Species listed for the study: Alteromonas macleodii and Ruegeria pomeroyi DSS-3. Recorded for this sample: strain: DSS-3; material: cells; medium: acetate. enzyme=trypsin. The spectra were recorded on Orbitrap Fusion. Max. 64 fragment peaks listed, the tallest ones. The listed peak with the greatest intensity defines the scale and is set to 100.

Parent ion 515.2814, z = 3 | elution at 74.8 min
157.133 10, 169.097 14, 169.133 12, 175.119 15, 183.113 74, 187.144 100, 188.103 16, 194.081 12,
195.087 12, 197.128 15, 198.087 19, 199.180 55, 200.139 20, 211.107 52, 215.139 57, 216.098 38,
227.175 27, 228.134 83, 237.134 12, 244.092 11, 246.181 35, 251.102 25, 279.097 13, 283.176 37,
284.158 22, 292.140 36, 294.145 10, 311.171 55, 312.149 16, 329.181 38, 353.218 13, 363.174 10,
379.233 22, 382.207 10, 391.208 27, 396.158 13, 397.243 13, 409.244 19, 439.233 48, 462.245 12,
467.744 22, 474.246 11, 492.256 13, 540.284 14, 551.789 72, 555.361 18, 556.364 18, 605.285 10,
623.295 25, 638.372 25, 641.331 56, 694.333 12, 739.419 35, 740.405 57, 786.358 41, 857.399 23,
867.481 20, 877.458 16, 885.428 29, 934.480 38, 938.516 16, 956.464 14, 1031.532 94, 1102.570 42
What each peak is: y2 +VK at 246.181; y3 +Y at 409.244; y4 +M at 540.284; y5 +T at 641.331; y6 +V at 740.405; y7 +H at 877.458; y7++ at 439.233; y8 +G at 934.480; y8++ at 467.744; y9 +P at 1031.532; y10 +A at 1102.570; y10++ at 551.789; b2 +LN at 228.134; b3 +T at 329.181; b2-NH3 at 211.107; b3-H2O at 311.171; a2 at 200.139; int AP at 169.097; int TI-CO at 187.144; int NT-CO at 188.103; int GH at 195.087; int TI-H2O at 197.128; int NT-H2O at 198.087; int TI at 215.139; int NT at 216.098; int HV at 237.134; int PGH at 292.140; int APGH at 363.174; int PGHV at 391.208; int TMY at 396.158; int PGHVT at 492.256; int PGHVTM at 623.295
Candidate: LNTIAPGHVTMYVK 99%
Modified residues: none
Mass error: -0.3 ppm
Cleavages seen: 11 of 13
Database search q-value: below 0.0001
Taxon: Ruegeria pomeroyi
Measured neutral mass: 1542.822 Da
Order not fixed by the main ion series: L1-N2, V13-K14